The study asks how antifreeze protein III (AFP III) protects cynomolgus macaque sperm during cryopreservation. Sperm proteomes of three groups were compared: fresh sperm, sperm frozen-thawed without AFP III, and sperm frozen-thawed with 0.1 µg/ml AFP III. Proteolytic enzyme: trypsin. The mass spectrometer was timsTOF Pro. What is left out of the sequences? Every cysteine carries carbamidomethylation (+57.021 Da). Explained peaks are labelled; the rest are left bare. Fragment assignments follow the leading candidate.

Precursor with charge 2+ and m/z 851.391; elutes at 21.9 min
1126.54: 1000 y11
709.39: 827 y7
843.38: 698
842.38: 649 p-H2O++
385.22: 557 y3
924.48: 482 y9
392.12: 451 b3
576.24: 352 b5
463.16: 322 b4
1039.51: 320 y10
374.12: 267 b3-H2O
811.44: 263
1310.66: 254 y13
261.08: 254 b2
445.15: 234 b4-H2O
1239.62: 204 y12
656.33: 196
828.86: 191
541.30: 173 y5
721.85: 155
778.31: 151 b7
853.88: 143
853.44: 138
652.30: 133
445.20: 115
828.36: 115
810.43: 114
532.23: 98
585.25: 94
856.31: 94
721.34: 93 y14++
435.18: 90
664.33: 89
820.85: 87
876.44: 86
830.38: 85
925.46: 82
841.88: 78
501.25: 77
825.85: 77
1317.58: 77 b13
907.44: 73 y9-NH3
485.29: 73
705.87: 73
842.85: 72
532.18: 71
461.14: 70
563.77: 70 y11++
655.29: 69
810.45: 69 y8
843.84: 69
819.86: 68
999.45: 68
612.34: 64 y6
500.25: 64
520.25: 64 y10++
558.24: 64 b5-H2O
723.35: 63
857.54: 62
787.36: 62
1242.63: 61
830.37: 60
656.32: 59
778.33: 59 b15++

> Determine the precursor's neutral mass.
1700.767 Da, found by subtracting 1.00728 from the m/z and multiplying the difference by 2.

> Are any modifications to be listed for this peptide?
No modification to report.

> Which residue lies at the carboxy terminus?
Lysine, written K.

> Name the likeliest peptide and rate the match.
EMMALSDNTPAGVTHK [99%]

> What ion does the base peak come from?
m/z: 1126.54 | Ion: y11 | Description: the last 11 residues (SDNTPAGVTHK), charge 1+

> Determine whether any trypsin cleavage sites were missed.
No site was missed.

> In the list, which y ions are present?
y3, y5, y6, y7, y8, y9, y10, y11, y12, y13 and y14.

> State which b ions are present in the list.
b2, b3, b4, b5, b7, b13 and b15.